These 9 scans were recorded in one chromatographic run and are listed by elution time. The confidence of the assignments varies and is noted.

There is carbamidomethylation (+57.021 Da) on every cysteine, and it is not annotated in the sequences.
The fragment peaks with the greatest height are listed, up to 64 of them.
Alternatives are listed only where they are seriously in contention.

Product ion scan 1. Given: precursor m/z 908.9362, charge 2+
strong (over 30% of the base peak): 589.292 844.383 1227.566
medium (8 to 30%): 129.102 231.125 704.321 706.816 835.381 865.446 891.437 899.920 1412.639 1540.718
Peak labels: y1-H2O = 129.102, y5 = 589.292, y6 = 704.321, b14^2 = 835.381, y14^2 = 844.383, parent-NH3^2 = 899.920, b10 = 1227.566, b12 = 1412.639, b13 = 1540.718
Ranking:
1. KHEDFDRAIDGQQEK as its M+1 isotope (0.90)
Modifications: none | Matched intensity: 81% | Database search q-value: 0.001 | Measured neutral mass: 1815.858 Da (M+1 peak)

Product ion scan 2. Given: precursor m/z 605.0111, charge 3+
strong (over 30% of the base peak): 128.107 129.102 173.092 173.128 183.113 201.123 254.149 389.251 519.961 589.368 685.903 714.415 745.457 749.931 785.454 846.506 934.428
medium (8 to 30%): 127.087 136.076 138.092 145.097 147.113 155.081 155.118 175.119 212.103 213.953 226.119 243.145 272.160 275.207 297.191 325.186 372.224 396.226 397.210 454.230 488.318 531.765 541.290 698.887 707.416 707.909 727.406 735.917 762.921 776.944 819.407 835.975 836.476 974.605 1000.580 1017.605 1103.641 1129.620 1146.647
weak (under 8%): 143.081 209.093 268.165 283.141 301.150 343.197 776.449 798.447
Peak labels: internal GP-CO = 127.087, y1-H2O = 129.102, internal AA = 143.081, internal TA-CO = 145.097, y1 = 147.113, internal GP = 155.081, internal TA = 173.092, a2 = 173.128, b2-H2O = 183.113, b2 = 201.123, internal GPG = 212.103, internal AGP = 226.119, internal NK = 243.145, b3-H2O = 254.149, internal PGL = 268.165, b3 = 272.160, y2 = 275.207, internal AGPG = 283.141, internal EK[+43.0058] = 301.150, b4-H2O = 325.186, b4 = 343.197, y3-NH3 = 372.224, y3 = 389.251, internal PGLE = 397.210, y4 = 488.318, y5 = 589.368, y13-NH3^2 = 698.887, y14-NH3^2 = 727.406, y14^2 = 735.917, y7 = 745.457, y15-NH3^2 = 762.921, y16-NH3^2 = 798.447, y8 = 846.506, y9-NH3 = 1000.580, y9 = 1017.605, y10-NH3 = 1129.620, y10 = 1146.647
Ranking:
1. VTAAGPGLEK[+43.0058]TGVTVNKK (0.75)
2. [+43.0058]-VTAAGPGLEKTGVTVNKK (0.05)
3. something else (0.20)
Measured neutral mass: 1812.011 Da

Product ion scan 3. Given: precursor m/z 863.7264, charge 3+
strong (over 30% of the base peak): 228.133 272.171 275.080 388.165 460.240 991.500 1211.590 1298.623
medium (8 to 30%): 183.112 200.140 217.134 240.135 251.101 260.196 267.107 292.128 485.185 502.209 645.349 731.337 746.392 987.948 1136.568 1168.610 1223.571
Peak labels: a2 = 200.140, b2 = 228.133, internal SY = 251.101, internal NC = 275.080, b3 = 388.165, y4 = 460.240, b4-NH3 = 485.185, b4 = 502.209, y6 = 645.349, y14^2 = 731.337, y7 = 746.392, y10 = 991.500, y11-H2O = 1136.568, y12 = 1211.590, y13 = 1298.623
Ranking:
1. INCNIFSYDYSGYGTSTGKPSEK as its M+1 isotope (0.90)
Modifications: only the fixed ones | Matched intensity: 66% | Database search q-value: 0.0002 | Measured neutral mass: 2588.157 Da (M+1 peak)

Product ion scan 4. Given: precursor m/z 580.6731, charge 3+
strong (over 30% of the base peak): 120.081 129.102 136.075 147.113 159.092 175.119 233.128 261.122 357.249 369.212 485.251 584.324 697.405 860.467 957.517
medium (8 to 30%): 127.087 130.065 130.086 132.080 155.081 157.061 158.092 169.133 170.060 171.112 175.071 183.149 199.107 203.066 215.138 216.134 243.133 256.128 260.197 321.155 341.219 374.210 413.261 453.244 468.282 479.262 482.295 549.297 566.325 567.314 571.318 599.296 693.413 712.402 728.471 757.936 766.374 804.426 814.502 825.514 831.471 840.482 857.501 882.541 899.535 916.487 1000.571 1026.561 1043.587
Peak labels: y1-H2O = 129.102, y1-NH3 = 130.086, y1 = 147.113, imm W = 159.092, b2-NH3 = 199.107, b2 = 216.134, internal PTG = 256.128, y2 = 260.197, y3 = 357.249, internal PTGI = 369.212, b5-H2O = 453.244, y4-H2O = 468.282, internal PTGII = 482.295, b6-H2O = 566.325, b6-NH3 = 567.314, b10^2 = 571.318, y7-NH3 = 840.482, y7 = 857.501, y8-NH3 = 1026.561, y8 = 1043.587
Ranking:
1. SKPTGIIWSK[+43.0058]LEPIK (0.90)
Modifications: carbamylation on K10 | Error: -0.4 ppm | Matched intensity: 31% | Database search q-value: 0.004 | Measured neutral mass: 1738.997 Da

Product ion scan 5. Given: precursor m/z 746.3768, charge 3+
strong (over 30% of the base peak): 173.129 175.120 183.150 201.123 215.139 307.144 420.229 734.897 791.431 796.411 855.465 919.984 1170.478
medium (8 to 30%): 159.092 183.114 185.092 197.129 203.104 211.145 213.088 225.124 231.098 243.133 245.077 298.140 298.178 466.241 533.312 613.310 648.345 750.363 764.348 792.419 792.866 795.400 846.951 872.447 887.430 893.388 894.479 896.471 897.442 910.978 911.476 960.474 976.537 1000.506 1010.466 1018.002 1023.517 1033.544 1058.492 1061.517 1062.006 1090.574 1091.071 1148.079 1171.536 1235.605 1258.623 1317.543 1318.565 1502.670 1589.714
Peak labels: a2 = 173.129, b2-H2O = 183.114, b2 = 201.123, b3-H2O = 298.140, y2 = 307.144, y3 = 420.229, y4 = 533.312, y5 = 648.345, y6 = 795.400, y6 iso1 = 796.411, b8 = 872.447, y7 = 894.479, y16^2 = 960.474, b9 = 1000.506, y17^2 = 1018.002, y8 = 1023.517, y18^2 = 1061.517, y10 = 1235.605
Ranking:
1. LSDESLARQPDEVFDIICK as its M+2 isotope (0.99)
Modifications: only the fixed ones | Matched intensity: 30% | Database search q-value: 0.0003 | Measured neutral mass: 2236.109 Da (M+2 peak)

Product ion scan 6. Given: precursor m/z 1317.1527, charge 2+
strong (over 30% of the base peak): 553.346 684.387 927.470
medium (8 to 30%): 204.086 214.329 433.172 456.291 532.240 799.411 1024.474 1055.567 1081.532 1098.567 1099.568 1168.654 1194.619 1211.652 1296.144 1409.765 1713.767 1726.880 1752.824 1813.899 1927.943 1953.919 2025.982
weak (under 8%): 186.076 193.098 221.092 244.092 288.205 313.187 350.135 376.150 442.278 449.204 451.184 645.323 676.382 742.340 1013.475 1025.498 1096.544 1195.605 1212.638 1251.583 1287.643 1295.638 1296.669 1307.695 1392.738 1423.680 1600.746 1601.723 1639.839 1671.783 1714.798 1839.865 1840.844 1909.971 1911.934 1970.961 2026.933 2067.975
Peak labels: none
Ranking: no reliable match
Measured neutral mass: 2632.291 Da

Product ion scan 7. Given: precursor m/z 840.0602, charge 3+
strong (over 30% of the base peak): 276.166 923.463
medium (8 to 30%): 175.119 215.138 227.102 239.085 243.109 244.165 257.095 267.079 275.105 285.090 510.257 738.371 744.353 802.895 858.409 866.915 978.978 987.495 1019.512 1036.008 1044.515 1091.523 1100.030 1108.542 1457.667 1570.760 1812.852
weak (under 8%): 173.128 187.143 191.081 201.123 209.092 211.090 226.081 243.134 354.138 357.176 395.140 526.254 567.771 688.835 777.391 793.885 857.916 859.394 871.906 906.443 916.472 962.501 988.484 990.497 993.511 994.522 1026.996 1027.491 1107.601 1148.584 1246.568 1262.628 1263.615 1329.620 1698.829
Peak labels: y1 = 175.119, internal LE-CO = 215.138, internal QN = 243.109, internal LE = 243.134, a2 = 275.105, y2 = 276.166, b2-H2O = 285.090, internal QEV = 357.176, y8^2 = 510.257, y9^2 = 567.771, y11^2 = 688.835, y12^2 = 738.371, y6 = 777.391, y13-H2O^2 = 793.885, y13^2 = 802.895, y14-H2O^2 = 857.916, y14-NH3^2 = 858.409, y14^2 = 866.915, y15^2 = 923.463, y16-NH3^2 = 978.978, y16^2 = 987.495, y8 = 1019.512, y17-NH3^2 = 1036.008, y17^2 = 1044.515, y18-NH3^2 = 1100.030, y18^2 = 1108.542
Ranking:
1. [+42.0106]-EMQNQLQEVLEDLETERDTR (0.80)
2. something else (0.20)
Measured neutral mass: 2517.159 Da

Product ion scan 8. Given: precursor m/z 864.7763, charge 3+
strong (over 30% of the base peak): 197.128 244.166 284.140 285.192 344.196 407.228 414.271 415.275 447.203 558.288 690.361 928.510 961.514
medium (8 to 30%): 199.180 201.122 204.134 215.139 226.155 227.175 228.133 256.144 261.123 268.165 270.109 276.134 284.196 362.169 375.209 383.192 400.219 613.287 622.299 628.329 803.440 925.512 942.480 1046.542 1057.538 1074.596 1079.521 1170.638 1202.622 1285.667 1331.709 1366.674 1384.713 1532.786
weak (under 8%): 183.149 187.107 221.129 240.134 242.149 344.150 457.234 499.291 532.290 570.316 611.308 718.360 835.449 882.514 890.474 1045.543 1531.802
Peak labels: y2-H2O = 226.155, y2 = 244.166, b2-NH3 = 268.165, b2 = 285.192, b3-NH3 = 383.192, b3 = 400.219, y3 = 407.228, internal PWY = 447.203, b4 = 499.291, b5-NH3 = 611.308, b11-H2O^2 = 613.287, b11^2 = 622.299, b5 = 628.329, y5 = 690.361, y6 = 803.440, y8 = 961.514, y9 = 1074.596, y11-H2O = 1331.709
Ranking:
1. LK[+43.0058]DVELDDGNTFQISALPWYPK (0.85)
2. something else (0.15)
Modifications: carbamylation on K2 | Error: +6.3 ppm | Matched intensity: 40% | Measured neutral mass: 2591.307 Da

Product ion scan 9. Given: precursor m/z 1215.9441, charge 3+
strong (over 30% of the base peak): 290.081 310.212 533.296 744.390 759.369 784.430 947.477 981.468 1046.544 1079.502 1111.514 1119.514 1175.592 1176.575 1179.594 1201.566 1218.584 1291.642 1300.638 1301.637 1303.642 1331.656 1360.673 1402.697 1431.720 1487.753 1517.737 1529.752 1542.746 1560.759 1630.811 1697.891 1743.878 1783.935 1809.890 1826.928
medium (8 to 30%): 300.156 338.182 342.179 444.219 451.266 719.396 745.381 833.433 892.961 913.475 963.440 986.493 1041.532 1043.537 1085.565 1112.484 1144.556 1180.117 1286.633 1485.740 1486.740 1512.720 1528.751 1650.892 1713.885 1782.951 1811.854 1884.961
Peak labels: internal IAD = 300.156, internal LNN = 342.179, y5 = 533.296, y7 = 719.396, b13^2 = 759.369, y8 = 833.433, y9 = 947.477, b17^2 = 986.493, y10 = 1046.544, b9 = 1119.514, y11 = 1175.592, b10-NH3 = 1201.566, b10 = 1218.584, y12-NH3 = 1286.633, b23-NH3^2 = 1291.642, y12 = 1303.642, b11 = 1331.656, y13 = 1360.673, b12 = 1402.697, y14 = 1431.720, b13 = 1517.737, y15-H2O = 1542.746, y15 = 1560.759, b14 = 1630.811, b15 = 1743.878
Ranking:
1. LMEYPRDVDVIADLLNNIEAGQEVNNSVSDLAK as its M+1 isotope (0.95)
Modifications: none | Matched intensity: 51% | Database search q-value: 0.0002 | Measured neutral mass: 3644.810 Da (M+1 peak)

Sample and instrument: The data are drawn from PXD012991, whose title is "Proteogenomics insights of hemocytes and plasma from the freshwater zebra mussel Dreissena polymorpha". Sampled organism(s): Dreissena polymorpha. The proteins were cleaved with trypsin. Data acquired on Q Exactive.